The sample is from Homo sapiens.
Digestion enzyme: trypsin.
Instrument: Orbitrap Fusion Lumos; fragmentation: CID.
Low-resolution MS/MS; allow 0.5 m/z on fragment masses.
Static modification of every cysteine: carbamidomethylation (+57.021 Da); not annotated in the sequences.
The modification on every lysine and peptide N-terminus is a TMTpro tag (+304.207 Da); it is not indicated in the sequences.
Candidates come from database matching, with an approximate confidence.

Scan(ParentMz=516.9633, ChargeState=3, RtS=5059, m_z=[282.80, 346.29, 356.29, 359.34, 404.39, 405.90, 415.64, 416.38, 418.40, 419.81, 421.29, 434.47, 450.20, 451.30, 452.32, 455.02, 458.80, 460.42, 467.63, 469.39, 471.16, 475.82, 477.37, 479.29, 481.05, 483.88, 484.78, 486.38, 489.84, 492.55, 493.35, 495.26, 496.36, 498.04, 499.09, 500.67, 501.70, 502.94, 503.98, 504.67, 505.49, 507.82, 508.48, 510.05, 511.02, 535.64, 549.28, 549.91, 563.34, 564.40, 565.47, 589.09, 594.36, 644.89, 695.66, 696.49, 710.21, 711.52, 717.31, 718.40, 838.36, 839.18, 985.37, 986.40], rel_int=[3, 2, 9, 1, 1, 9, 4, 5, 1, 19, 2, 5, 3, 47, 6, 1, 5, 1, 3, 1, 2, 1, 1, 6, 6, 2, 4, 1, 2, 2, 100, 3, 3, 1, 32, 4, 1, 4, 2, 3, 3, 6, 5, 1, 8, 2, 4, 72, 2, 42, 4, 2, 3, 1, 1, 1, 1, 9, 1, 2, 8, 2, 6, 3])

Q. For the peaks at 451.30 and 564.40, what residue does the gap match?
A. That is a gap of 113.10, so it matches leucine or isoleucine (L/I) (residue mass 113.08).

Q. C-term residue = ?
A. K, lysine.

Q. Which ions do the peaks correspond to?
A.
y1 +K 451.30
y2 +I 564.40
y2^2 282.80
y3 +F 711.52
y3^2 356.29
b2 +EC 594.36
b4 +PF 838.36
b4^2 419.81
b5 +F 985.37
b5^2 493.35
b6^2 +I 549.91
y1 iso1 452.32
y2 iso1 565.47
b4 iso1 839.18
b5 iso1 986.40

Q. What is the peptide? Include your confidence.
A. ECPFFIK (fairly confident, 95%)

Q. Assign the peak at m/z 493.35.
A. The ion b5^2 accounts for m/z 493.35: the first 5 residues (ECPFF), charge 2+.

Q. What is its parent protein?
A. Retinitis pigmentosa 9 protein (RP9, Q8TA86), residues 119 to 125.

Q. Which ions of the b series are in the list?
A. b2, b4, b5 and b6.